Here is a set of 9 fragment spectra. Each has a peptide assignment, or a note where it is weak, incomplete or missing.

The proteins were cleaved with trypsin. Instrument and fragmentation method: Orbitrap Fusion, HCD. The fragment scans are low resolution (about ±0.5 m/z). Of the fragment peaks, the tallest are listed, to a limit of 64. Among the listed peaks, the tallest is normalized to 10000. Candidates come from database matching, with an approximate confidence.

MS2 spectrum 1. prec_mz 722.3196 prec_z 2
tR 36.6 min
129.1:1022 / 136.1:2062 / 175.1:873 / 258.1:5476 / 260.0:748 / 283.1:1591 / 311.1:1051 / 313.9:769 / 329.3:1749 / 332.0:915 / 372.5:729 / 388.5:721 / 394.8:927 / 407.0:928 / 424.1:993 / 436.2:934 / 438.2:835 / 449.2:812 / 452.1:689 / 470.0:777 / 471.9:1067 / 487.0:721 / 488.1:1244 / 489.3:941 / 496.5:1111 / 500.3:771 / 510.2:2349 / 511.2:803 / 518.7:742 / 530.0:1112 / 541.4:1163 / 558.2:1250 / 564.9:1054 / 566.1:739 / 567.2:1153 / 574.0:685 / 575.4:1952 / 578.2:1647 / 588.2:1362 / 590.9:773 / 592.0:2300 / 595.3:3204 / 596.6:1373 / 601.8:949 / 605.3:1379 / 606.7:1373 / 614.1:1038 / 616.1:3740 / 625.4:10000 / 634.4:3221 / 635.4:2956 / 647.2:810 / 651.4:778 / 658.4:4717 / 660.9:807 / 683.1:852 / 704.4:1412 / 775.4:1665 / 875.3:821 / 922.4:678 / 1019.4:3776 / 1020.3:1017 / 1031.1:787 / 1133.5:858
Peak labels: 175.1 -> y1, 283.1 -> a2, 311.1 -> b2, 407.0 -> b3-18, 436.2 -> y3, 510.2 -> y9^2, 567.2 -> y10^2, 578.2 -> y5, 922.4 -> y8, 1019.4 -> y9, 1020.3 -> y9 iso1, 1133.5 -> y10
Ranking:
  YFNPQSEAAC[Propionamide]SR	70%
  another sequence or form	30%

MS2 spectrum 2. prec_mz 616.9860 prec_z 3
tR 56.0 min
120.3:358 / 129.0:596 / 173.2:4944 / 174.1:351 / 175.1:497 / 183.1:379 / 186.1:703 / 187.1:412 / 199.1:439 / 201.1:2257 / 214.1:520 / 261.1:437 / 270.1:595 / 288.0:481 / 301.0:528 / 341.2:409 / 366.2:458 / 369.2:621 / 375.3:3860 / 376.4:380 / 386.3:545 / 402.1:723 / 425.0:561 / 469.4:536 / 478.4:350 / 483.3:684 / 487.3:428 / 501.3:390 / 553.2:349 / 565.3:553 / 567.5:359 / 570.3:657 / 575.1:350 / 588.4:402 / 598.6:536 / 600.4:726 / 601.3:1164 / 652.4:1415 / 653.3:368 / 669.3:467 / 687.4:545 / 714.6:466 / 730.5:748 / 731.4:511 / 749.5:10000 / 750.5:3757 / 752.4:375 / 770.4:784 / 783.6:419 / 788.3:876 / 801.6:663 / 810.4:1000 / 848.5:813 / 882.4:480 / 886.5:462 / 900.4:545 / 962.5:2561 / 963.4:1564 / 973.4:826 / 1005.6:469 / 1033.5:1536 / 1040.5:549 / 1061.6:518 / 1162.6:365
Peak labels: 173.2 -> a2, 175.1 -> y1, 183.1 -> b2-18, 201.1 -> b2, 270.1 -> b3-18, 369.2 -> b4-18, 375.3 -> y6^2, 501.3 -> b10^2, 565.3 -> y4, 652.4 -> y5, 653.3 -> y5 iso1, 687.4 -> b7, 749.5 -> y6, 750.5 -> y6 iso1, 788.3 -> b8, 848.5 -> y7, 962.5 -> y8, 963.4 -> y8 iso1, 1061.6 -> y9, 1162.6 -> y10
Ranking:
  SISVN[Deamidated]GQTVNVPSYQVR	80%
  SISVNGQ[Deamidated]TVNVPSYQVR	20%
Same sequence; the site is what is uncertain.

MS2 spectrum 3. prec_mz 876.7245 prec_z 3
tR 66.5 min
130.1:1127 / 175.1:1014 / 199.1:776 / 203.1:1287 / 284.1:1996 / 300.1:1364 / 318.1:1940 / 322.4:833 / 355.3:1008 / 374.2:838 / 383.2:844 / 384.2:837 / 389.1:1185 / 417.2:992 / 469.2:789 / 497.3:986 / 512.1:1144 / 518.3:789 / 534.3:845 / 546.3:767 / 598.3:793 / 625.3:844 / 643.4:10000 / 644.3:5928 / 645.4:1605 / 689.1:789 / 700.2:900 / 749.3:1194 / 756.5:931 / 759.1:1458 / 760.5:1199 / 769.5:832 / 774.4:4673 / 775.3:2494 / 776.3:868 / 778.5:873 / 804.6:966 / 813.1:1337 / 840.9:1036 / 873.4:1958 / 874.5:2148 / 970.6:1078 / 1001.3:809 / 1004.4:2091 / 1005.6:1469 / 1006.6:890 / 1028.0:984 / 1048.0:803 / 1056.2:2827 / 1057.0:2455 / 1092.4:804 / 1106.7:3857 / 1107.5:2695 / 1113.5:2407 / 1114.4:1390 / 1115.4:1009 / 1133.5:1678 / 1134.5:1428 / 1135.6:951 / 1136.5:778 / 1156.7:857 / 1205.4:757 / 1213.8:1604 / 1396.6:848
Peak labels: 130.1 -> y1-17, 175.1 -> a2, 203.1 -> b2, 300.1 -> b3-18, 318.1 -> b3, 322.4 -> y6^2, 374.2 -> y3, 389.1 -> a4, 417.2 -> b4, 518.3 -> b5, 546.3 -> y5, 625.3 -> y6-18, 643.4 -> y6, 769.5 -> y14^2, 774.4 -> y7, 775.3 -> y7 iso1, 813.1 -> b15^2, 873.4 -> y8, 970.6 -> y17^2, 1004.4 -> y9, 1005.6 -> y9 iso1, 1056.2 -> y19^2, 1106.7 -> y20^2, 1133.5 -> y10, 1134.5 -> y10 iso1, 1213.8 -> y22^2, 1396.6 -> b13
Ranking:
  TTDVTGNC[Carbamidomethyl]ELPEGVEMVMPGDNIK with a sodium ion in place of a proton (+21.982 Da); the site is not settled	90%

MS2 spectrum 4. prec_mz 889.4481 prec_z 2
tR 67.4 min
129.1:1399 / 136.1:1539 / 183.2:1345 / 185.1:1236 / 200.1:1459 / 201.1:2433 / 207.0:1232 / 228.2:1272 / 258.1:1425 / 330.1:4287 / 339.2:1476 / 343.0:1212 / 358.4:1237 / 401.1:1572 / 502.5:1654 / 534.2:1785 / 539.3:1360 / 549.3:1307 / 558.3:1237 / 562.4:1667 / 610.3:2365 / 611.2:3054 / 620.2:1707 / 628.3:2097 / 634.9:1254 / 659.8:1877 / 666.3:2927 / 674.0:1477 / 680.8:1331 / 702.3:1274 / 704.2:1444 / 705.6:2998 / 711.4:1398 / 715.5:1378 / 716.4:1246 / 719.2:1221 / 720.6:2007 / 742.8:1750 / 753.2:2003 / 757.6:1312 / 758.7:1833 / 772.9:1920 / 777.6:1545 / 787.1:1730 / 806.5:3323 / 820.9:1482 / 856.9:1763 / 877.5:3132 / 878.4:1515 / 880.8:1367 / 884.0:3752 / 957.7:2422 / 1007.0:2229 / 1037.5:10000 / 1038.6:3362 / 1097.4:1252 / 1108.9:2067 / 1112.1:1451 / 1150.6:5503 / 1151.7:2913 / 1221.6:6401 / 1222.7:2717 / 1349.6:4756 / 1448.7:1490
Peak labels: 201.1 -> b2, 330.1 -> b3, 539.3 -> b5-18, 549.3 -> y4, 610.3 -> b6-18, 611.2 -> b6-17 or y11^2, 628.3 -> b6, 806.5 -> y7, 877.5 -> y8, 878.4 -> y8 iso1, 1037.5 -> y9, 1038.6 -> y9 iso1, 1150.6 -> y10, 1151.7 -> y10 iso1, 1221.6 -> y11, 1222.7 -> y11 iso1, 1349.6 -> y12, 1448.7 -> y13
Ranking:
  Q[Deamidated]AEVQAIC[Carbamidomethyl]ATGVNLFR	90%
Backbone bonds with an ion: 9 of 15

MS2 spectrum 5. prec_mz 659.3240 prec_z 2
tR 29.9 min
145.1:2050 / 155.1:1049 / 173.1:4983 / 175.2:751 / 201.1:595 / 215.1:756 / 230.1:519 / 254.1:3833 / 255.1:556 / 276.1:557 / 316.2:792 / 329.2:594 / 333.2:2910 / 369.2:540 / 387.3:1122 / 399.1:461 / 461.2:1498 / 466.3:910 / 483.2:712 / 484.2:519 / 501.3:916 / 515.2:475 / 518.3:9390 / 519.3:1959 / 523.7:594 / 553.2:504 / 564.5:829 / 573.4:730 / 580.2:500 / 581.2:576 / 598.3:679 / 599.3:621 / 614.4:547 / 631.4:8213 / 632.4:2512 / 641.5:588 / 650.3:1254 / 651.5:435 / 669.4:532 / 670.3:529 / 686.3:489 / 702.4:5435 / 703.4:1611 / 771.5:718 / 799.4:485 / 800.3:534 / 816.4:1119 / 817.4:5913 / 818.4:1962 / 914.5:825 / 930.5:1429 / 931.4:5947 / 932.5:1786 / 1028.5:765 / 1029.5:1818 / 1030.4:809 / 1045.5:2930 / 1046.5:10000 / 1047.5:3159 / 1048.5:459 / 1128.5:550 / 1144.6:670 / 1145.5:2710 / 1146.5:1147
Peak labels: 145.1 -> a2, 155.1 -> b2-18, 173.1 -> b2, 175.2 -> y1, 254.1 -> b3-18, 276.1 -> y2, 333.2 -> y3, 369.2 -> b4-18, 387.3 -> b4, 461.2 -> y4, 466.3 -> y9^2, 483.2 -> b5-18, 501.3 -> b5, 518.3 -> y5, 519.3 -> y5 iso1, 523.7 -> y10^2, 564.5 -> y11-18^2, 573.4 -> y11^2, 598.3 -> b6-18, 614.4 -> y6-17, 631.4 -> y6, 632.4 -> y6 iso1, 650.3 -> precursor-18^2, 669.4 -> b7-18, 702.4 -> y7, 703.4 -> y7 iso1, 799.4 -> y8-18, 800.3 -> b8, 817.4 -> y8, 818.4 -> y8 iso1, 914.5 -> y9-17, 931.4 -> y9, 932.5 -> y9 iso1, 1028.5 -> y10-18, 1029.5 -> y10-17, 1030.4 -> y10-17 iso1, 1046.5 -> y10, 1047.5 -> y10 iso1, 1128.5 -> y11-17, 1145.5 -> y11, 1146.5 -> y11 iso1
Ranking:
  ATVDNN[Deamidated]ALGQGTR	85%
  ATVDN[Deamidated]NALGQGTR	15%
Same sequence; the site is what is uncertain.
Backbone bonds with an ion: 11 of 12

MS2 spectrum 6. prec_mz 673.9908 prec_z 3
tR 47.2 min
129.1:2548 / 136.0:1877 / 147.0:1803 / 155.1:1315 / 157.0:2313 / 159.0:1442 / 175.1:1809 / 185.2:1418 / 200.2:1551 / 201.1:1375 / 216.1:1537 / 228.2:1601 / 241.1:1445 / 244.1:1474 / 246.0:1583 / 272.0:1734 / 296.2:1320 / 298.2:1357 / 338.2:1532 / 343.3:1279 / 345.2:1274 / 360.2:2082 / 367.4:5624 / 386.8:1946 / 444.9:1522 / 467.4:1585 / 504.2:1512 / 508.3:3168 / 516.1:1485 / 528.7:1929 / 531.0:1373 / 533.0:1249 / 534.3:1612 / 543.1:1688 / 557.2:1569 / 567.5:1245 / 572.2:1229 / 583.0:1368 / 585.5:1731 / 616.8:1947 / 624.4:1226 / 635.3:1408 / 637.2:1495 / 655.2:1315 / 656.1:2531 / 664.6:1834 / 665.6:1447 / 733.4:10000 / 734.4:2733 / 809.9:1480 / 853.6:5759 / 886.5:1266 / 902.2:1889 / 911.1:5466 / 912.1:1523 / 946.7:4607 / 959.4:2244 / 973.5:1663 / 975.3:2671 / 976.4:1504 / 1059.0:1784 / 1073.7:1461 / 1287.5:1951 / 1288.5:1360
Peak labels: 129.1 -> b2, 136.0 -> Y immonium, 175.1 -> y1, 200.2 -> b3, 345.2 -> y3, 367.4 -> y6^2, 508.3 -> y4, 635.3 -> b12-18^2, 733.4 -> y6, 734.4 -> y6 iso1, 809.9 -> y13^2, 853.6 -> y14^2, 911.1 -> y15^2, 946.7 -> y16^2, 975.3 -> y17^2, 1287.5 -> b12, 1288.5 -> b12 iso1
Ranking:
  AGADSC[Propionamide]RPETLDPQYGLR	70%
  another sequence or form	30%

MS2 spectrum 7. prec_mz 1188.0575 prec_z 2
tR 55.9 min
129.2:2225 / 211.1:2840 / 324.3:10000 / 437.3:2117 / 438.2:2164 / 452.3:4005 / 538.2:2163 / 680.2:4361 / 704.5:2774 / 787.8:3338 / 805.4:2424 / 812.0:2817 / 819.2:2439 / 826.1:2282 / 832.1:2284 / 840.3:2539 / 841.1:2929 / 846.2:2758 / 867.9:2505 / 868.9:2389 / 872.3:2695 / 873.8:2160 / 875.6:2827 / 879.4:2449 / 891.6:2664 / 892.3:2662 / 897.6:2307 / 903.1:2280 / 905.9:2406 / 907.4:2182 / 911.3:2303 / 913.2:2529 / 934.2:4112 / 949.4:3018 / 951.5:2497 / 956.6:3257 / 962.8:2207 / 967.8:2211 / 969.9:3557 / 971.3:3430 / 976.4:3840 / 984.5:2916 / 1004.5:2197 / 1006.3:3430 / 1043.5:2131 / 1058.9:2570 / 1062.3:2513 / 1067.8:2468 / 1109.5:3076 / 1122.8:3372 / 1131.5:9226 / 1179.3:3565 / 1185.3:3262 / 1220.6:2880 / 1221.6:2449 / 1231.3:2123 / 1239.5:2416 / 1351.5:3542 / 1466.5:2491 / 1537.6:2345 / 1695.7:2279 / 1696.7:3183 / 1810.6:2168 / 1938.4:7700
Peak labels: 211.1 -> b2, 324.3 -> b3, 437.3 -> b4, 680.2 -> b6, 805.4 -> y7, 891.6 -> b9-18, 892.3 -> y8, 905.9 -> y17^2, 949.4 -> y9, 969.9 -> y18^2, 1006.3 -> b10-18, 1109.5 -> y10, 1131.5 -> y21^2, 1179.3 -> precursor-18^2, 1220.6 -> y11-18, 1221.6 -> y11-18 iso1, 1351.5 -> y12, 1466.5 -> y13, 1537.6 -> y14, 1695.7 -> y16, 1810.6 -> y17
Ranking:
  IPLIQN[Deamidated]GTADLEC[Carbamidomethyl]GSTTNNAER	98%
Backbone bonds with an ion: 13 of 21

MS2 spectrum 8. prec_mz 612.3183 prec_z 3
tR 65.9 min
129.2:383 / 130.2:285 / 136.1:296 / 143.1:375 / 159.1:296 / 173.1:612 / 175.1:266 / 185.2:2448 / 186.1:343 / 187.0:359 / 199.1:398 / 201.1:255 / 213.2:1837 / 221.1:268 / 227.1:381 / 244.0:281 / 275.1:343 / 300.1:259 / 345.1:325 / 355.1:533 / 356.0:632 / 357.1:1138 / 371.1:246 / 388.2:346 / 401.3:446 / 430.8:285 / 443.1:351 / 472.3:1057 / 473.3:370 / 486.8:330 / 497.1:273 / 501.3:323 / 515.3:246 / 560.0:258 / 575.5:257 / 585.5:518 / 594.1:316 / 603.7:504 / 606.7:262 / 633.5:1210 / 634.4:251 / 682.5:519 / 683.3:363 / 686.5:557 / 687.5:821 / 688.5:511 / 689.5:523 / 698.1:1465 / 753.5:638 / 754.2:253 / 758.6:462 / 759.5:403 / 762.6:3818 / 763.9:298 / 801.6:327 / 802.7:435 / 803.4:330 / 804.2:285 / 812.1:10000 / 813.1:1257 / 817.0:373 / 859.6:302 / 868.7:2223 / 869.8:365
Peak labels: 175.1 -> y1, 185.2 -> a2, 213.2 -> b2, 472.3 -> y4, 473.3 -> y4 iso1, 585.5 -> y5, 633.5 -> y11^2, 686.5 -> y6, 698.1 -> y12^2, 762.6 -> y13^2, 801.6 -> y7, 812.1 -> y14^2, 868.7 -> y15^2
Ranking:
  VLVEEPSEEDTIAILR with a sodium ion in place of a proton (+21.982 Da); the site is not settled	90%

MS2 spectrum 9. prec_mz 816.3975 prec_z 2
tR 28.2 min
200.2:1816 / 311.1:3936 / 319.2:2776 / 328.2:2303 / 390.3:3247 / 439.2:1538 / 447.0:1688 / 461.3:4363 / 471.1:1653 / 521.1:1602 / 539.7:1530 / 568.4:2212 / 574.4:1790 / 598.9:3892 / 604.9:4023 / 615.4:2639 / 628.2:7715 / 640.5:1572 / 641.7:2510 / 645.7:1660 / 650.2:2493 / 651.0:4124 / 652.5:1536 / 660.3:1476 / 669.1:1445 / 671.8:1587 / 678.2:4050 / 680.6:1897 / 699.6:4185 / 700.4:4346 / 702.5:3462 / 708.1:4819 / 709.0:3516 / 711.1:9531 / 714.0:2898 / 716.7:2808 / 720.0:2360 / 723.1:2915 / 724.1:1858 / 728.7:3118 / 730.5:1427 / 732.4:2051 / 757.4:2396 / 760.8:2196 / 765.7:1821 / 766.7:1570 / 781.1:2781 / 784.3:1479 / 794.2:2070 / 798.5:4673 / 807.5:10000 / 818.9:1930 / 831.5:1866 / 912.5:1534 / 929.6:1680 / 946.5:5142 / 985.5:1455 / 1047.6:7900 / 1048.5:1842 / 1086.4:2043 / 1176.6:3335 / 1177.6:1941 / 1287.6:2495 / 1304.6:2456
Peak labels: 200.2 -> b2, 311.1 -> b3-17, 319.2 -> y3, 328.2 -> b3, 390.3 -> y4, 439.2 -> b4-17, 461.3 -> y5, 568.4 -> b5-17, 574.4 -> y6, 702.5 -> y7, 784.3 -> b7-17, 807.5 -> precursor-18^2, 831.5 -> y8, 946.5 -> y9, 1047.6 -> y10, 1048.5 -> y10 iso1, 1176.6 -> y11, 1177.6 -> y11 iso1, 1287.6 -> y12-17, 1304.6 -> y12
Ranking:
  QAQQETN[Deamidated]EQIAATAK	99%
Backbone bonds with an ion: 11 of 14